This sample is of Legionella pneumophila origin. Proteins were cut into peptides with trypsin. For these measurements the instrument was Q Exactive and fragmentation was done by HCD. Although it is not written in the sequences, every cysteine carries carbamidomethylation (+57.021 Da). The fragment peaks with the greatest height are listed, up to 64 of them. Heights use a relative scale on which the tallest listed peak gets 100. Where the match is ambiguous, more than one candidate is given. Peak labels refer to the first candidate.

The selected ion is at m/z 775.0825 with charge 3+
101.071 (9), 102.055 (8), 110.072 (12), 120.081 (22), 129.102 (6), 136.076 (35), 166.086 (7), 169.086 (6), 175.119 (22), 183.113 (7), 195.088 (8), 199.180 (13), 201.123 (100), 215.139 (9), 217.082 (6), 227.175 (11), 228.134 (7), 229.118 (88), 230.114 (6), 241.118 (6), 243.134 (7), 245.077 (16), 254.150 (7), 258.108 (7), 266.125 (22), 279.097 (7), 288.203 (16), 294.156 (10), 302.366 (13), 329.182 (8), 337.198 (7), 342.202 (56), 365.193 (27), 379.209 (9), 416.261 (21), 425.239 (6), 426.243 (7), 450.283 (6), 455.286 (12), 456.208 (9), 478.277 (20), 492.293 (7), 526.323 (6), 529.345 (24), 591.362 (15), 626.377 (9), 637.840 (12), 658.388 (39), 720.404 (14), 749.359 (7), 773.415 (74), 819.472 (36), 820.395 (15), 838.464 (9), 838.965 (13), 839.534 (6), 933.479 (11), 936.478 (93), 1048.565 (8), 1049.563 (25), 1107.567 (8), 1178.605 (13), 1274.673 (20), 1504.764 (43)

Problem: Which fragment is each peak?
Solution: 201.123 is a2+; 936.478 is y7+; 229.118 is b2+; 773.415 is y6+; 342.202 is b3+; 1504.764 is y12+; 658.388 is y5+; 819.472 is b8+; 136.076 is imm(Y); 365.193 is AGHV internal; 1049.563 is y8+; 529.345 is y4+; 266.125 is AGH internal; 175.119 is y1+; 416.261 is y3+; 1274.673 is b12+; 288.203 is y2+; 245.077 is DE internal; 720.404 is b7+; 199.180 is IL-CO internal; 1178.605 is y9+; 637.840 is b12++; 455.286 is b4+; 110.072 is imm(H); 227.175 is IL internal; 294.156 is GHV internal; 215.139 is EL-CO internal; 379.209 is IAGH internal; 101.071 is imm(Q); 456.208 is PTQE internal; 102.055 is imm(E); 195.088 is GH internal; 258.108 is QE internal; 243.134 is EL internal; 279.097 is YD internal; 230.114 is TQ internal; 217.082 is DE-CO internal; 526.323 is b5+

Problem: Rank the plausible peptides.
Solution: DILIAGHVPTQELYDELQLR 99%

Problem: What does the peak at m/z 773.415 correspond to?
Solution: The peak at m/z 773.415 belongs to y6+, i.e. the last 6 residues (DELQLR), charge 1+.

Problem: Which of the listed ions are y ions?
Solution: y1, y2, y3, y4, y5, y6, y7, y8, y9 and y12.

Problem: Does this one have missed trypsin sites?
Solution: Missed sites: 0.